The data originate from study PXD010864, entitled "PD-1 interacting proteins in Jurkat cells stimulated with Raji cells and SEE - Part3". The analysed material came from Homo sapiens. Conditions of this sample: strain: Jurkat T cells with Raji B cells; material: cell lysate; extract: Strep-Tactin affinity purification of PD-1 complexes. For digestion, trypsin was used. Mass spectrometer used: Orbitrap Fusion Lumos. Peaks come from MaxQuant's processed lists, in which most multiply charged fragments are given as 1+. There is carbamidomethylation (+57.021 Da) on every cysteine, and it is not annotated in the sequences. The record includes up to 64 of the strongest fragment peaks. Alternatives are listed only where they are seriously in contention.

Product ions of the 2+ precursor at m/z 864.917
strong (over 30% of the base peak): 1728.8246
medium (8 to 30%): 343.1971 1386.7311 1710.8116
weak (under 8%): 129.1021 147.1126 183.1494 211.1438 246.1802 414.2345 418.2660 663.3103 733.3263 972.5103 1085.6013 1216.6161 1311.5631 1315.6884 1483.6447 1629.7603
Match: VSGVECMIIANDATVK, carrying a sodium ion in place of a proton (+21.982 Da) at an undetermined site
ID confidence: low, 40%
Competing matches: none of these (low, 60%)
Neutral mass: 1727.819 Da
Peak identities: 1728.8246 -> parent, 343.1971 -> b4, 1311.5631 -> b12, 1483.6447 -> b14, 1629.7603 -> y15, 147.1126 -> y1, 129.1021 -> y1-H2O, 246.1802 -> y2, 418.2660 -> y4